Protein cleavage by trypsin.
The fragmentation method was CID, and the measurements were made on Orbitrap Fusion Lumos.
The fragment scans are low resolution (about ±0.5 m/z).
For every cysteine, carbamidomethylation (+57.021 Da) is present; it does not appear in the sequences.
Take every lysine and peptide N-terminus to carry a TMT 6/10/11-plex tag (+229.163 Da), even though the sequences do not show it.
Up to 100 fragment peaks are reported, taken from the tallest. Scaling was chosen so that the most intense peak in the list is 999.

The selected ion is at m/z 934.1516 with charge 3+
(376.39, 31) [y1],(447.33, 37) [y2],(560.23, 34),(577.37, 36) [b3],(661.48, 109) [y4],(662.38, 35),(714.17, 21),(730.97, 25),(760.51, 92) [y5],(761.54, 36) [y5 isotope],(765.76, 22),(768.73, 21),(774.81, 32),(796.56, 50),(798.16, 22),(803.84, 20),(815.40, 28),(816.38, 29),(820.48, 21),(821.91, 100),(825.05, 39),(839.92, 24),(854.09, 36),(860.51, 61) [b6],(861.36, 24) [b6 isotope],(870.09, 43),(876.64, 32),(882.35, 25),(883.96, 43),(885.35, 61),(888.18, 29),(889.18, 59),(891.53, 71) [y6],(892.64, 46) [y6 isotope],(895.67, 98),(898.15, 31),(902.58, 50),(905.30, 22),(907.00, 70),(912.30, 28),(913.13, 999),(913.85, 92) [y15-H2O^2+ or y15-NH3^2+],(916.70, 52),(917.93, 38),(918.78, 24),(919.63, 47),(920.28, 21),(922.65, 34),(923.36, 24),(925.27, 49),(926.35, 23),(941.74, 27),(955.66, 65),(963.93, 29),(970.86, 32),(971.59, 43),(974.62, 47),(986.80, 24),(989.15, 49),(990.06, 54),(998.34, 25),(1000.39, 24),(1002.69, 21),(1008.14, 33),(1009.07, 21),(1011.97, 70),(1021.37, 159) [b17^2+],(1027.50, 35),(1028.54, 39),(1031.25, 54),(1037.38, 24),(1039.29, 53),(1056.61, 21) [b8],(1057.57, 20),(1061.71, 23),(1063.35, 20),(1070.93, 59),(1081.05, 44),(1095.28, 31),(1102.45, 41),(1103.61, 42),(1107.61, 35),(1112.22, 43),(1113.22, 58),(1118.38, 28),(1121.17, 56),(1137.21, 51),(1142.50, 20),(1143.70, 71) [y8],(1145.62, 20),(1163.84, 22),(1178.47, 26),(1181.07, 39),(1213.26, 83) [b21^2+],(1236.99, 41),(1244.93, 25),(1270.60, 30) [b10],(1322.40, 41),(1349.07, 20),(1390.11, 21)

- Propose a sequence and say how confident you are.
  VTM[Oxidation]PGEPVDVACGVDHMVTLAK [very high]

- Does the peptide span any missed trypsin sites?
  No, none.

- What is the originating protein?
  RCC1-like G exchanging factor-like protein (RCC1L, Q96I51), residues 440 to 461.

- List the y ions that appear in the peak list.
  y1, y2, y4, y5, y6 and y8.